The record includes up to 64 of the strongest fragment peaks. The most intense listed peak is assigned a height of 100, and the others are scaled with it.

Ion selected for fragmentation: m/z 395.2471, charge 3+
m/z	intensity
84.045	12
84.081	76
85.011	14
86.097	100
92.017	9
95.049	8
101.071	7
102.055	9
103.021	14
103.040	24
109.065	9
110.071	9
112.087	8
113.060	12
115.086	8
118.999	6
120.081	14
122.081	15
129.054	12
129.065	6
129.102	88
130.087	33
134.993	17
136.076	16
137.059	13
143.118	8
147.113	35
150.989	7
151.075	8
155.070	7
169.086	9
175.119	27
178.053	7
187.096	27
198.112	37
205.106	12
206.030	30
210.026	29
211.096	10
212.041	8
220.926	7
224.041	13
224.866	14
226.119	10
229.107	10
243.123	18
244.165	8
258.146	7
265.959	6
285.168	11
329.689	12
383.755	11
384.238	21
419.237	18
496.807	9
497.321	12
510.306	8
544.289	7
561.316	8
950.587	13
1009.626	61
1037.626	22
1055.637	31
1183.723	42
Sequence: RQVLIRPSSK
Confidence: uncertain
Alternative assignments: RQVLLRPSSK [uncertain]
Leucine and isoleucine cannot be told apart here.
Fragment annotation, assuming the first:
Q-NH3 immonium	84.045
K-NH3 immonium	84.081
L/I immonium	86.097
Q immonium	101.071
y2-NH3²⁺	109.065
R-NH3 immonium	112.087
y1-H2O	129.102
y1-NH3	130.087
y1	147.113
b2	285.168
b6²⁺	383.755
b3	384.238
b4	497.321
b9-H2O²⁺	510.306
b8	950.587
y9-H2O	1009.626
b9	1037.626
precursor	1183.723

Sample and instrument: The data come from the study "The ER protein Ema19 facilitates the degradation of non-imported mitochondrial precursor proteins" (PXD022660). The study covers Chlamydomonas reinhardtii and Saccharomyces cerevisiae. Sample details: material: cell lysate; medium: full medium with 2% glucose; extract: GFP-Trap co-immunoprecipitation, on-bead tryptic digest. Digested with trypsin. MS used: Q Exactive HF. Processing: isotope clusters collapsed and converted to charge 1; other peaks left as measured.